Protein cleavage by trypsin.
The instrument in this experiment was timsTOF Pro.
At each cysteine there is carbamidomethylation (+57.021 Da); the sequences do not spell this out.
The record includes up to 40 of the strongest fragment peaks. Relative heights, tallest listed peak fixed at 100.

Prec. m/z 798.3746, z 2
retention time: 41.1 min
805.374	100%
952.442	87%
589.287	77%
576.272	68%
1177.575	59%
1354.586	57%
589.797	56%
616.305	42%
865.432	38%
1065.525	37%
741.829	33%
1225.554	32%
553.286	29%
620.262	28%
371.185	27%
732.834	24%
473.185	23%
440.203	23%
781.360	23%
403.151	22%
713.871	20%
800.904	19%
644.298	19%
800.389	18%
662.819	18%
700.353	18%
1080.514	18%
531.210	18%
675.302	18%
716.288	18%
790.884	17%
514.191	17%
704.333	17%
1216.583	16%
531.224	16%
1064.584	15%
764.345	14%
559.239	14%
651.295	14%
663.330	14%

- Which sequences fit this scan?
  LQECIFTQNEWK [high, 99%]

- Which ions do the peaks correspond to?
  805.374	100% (y6)
952.442	87% (y7)
589.287	77% (?)
576.272	68% (y4)
1177.575	59% (?)
1354.586	57% (y10)
589.797	56% (?)
616.305	42% (a5)
865.432	38% (?)
1065.525	37% (y8)
741.829	33% (y11 2+)
1225.554	32% (y9)
553.286	29% (?)
620.262	28% (?)
371.185	27% (b3)
732.834	24% (y11-H2O 2+)
473.185	23% (?)
440.203	23% (?)
781.360	23% (?)
403.151	22% (?)
713.871	20% (?)
800.904	19% (?)
644.298	19% (b5)
800.389	18% (?)
662.819	18% (?)
700.353	18% (?)
1080.514	18% (?)
531.210	18% (?)
675.302	18% (?)
716.288	18% (?)
790.884	17% (?)
514.191	17% (b4-NH3)
704.333	17% (y5)
1216.583	16% (?)
531.224	16% (b4)
1064.584	15% (?)
764.345	14% (?)
559.239	14% (y4-NH3)
651.295	14% (?)
663.330	14% (?)

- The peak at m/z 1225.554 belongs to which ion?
  The annotation at m/z 1225.554 is y9, which stands for the last 9 residues (CIFTQNEWK), charge 1+.

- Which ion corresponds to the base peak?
  It is y6 at m/z 805.374: the last 6 residues (TQNEWK), charge 1+.

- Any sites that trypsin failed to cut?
  No.